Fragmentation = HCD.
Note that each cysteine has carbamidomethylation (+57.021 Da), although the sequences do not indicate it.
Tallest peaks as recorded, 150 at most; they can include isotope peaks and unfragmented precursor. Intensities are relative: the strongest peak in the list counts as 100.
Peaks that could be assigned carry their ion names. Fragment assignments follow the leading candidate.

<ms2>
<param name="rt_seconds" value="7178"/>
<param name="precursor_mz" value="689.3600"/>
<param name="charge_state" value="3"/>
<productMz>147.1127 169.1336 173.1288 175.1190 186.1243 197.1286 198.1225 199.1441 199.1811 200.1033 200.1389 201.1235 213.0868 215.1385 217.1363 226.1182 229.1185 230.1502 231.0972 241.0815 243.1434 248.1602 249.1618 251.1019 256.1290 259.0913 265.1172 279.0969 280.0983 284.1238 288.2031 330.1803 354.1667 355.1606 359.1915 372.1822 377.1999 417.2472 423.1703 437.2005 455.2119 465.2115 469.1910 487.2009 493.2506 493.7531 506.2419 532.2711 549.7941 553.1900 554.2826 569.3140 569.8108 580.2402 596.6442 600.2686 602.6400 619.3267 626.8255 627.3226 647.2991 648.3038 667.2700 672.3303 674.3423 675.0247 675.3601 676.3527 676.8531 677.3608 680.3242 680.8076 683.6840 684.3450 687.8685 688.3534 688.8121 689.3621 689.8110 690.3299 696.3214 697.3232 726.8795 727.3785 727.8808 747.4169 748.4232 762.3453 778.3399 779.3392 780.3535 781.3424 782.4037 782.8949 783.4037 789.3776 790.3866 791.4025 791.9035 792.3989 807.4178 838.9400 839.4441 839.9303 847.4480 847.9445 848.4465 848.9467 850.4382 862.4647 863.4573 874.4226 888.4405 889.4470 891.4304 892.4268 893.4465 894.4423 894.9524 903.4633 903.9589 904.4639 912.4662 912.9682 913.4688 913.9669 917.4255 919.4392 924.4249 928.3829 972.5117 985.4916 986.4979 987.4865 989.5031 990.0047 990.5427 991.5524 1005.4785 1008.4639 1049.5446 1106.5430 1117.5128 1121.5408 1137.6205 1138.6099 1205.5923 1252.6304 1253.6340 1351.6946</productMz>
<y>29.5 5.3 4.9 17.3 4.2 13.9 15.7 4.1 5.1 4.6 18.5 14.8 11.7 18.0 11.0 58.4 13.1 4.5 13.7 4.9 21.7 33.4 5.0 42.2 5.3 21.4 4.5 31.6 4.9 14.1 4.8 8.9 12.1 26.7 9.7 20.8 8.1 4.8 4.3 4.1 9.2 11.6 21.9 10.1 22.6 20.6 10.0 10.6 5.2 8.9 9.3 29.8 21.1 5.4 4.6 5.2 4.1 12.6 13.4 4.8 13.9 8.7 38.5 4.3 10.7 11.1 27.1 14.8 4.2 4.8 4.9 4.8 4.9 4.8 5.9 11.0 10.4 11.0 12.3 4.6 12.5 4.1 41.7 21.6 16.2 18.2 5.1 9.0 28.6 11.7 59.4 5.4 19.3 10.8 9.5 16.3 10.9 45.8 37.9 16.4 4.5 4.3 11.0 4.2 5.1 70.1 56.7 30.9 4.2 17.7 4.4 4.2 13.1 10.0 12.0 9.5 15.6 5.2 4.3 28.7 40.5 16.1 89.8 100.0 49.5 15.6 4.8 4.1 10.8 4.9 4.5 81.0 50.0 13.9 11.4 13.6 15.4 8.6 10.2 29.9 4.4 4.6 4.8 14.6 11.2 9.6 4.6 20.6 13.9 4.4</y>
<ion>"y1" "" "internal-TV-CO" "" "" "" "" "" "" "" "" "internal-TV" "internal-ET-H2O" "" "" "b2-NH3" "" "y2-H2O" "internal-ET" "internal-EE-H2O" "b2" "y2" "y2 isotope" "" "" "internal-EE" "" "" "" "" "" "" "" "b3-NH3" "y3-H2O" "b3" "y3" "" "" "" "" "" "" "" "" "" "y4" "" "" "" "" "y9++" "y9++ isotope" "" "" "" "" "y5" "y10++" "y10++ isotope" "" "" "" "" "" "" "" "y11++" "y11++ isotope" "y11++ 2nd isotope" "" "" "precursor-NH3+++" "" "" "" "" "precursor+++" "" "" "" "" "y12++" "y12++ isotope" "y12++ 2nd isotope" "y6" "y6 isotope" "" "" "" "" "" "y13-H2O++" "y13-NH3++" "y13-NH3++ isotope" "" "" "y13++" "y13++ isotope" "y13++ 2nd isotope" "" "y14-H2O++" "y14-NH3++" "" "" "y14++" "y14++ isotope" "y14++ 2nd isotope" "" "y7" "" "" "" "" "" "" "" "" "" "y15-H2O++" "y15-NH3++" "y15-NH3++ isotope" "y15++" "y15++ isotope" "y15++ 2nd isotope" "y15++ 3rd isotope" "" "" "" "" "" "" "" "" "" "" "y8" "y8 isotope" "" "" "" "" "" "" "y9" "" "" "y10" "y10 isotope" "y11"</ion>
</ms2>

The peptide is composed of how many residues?
Residues: 17.

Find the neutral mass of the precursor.
2065.058 Da; that is (m/z − 1.00728) times 3.

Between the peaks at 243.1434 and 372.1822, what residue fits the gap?
Spacing 129.0388 -> glutamate (E), residue mass 129.0426.

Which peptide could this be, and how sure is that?
(carb)-AKELETVDFKDKLEETK, near certain

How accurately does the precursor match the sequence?
The calculated m/z is 689.3599, so the error is +0.1 ppm.